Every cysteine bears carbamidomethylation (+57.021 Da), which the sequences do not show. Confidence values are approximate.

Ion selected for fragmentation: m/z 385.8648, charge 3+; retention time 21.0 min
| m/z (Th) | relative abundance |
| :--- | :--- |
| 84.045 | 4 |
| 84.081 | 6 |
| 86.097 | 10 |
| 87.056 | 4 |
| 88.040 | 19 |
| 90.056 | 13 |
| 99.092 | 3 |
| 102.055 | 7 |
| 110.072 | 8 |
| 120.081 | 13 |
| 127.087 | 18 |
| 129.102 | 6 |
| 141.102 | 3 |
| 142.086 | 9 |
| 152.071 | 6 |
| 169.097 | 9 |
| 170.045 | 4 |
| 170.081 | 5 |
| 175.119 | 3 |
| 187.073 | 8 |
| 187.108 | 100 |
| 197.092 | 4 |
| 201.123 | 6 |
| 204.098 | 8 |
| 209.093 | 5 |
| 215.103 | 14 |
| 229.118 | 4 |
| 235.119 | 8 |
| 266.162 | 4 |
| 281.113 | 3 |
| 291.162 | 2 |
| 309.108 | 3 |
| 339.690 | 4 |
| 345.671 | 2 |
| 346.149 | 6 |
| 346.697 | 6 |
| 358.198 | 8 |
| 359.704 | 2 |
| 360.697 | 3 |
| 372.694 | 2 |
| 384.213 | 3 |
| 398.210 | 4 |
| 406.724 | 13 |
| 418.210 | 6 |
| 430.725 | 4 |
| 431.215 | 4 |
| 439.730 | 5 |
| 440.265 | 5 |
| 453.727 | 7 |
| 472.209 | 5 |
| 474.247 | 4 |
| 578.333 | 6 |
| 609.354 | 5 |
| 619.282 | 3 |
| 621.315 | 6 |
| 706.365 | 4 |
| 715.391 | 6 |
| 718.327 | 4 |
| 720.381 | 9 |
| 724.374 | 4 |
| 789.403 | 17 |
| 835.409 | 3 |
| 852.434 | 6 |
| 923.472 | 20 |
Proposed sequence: DVEPHKFVNA (confidence 0.99)
Formula: C52H78N14O16
Error: +0.5 ppm
Explained intensity: 59%
Bond coverage: 6 of 9
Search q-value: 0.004
Neutral mass: 1154.573 Da
Residues the ladder does not order: D1-V2, K6-V8
Annotation:
84.045 immonium E-18
84.081 immonium K-17
87.056 immonium N
88.040 a1
90.056 y1
102.055 immonium E
110.072 immonium H
120.081 immonium F
187.073 y2-17
187.108 a2
197.092 b2-18
201.123 VE-28 internal
204.098 y2
215.103 b2
229.118 VE internal
235.119 PH internal
266.162 HK internal
358.198 y6^2
398.210 y7-17^2
406.724 y7^2
418.210 b7-18^2
578.333 y5
609.354 PHKFV internal
715.391 y6
835.409 b7-18
923.472 y8-18

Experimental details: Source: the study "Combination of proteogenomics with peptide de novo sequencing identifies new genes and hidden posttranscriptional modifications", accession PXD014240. This one is from Sordaria macrospora. The sample: strain: R19027 (wild type); genotype: wild type; genome: PRJNA391581; material: mycelium; time: 7 days; medium: BMM liquid medium; method: trypsin digestion, pH 8. enzyme=trypsin.